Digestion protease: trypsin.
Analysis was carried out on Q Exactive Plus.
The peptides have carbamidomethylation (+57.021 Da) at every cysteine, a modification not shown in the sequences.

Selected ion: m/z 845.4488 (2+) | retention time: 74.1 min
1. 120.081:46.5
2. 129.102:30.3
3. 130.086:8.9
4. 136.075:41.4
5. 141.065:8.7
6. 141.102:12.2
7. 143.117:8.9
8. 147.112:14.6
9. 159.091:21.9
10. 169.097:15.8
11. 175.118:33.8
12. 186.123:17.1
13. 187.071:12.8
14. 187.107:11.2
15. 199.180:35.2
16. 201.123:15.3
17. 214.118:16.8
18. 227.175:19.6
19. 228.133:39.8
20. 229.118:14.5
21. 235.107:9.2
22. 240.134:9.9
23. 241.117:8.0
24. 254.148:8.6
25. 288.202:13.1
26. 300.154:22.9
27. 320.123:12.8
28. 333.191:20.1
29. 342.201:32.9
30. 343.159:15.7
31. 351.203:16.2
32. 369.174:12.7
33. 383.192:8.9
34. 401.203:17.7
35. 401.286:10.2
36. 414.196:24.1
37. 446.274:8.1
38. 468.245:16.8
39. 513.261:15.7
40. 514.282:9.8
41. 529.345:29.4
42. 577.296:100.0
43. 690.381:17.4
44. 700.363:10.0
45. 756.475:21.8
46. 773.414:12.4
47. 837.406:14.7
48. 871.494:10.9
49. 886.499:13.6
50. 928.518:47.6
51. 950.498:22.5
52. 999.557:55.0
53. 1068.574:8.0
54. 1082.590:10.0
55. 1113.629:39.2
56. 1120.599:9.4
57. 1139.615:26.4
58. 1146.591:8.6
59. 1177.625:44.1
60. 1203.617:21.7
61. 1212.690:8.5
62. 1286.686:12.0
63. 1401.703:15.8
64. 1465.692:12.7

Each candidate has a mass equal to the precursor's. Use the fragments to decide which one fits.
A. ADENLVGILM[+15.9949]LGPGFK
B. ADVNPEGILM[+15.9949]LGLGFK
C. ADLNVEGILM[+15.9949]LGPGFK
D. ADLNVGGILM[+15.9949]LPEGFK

Answer: D
b and y ions matched to peaks: 3 for A, 3 for B, 7 for C and 12 for D.

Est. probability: 0.99
Peak annotations:
577.296 y5
120.081 imm. F
1177.625 y11
228.133 internal GGI
1113.629 y11-CH4SO
129.102 y1-H2O
414.196 b4
300.154 b3
950.498 y8
333.191 y3-H2O
690.381 y6
214.118 internal VGG
351.203 y3
513.261 b5
343.159 internal DLN
837.406 y7
147.112 y1
886.499 y8-CH4SO
187.071 b2
773.414 y7-CH4SO
1120.599 y10
130.086 y1-NH3
1212.690 y12-CH4SO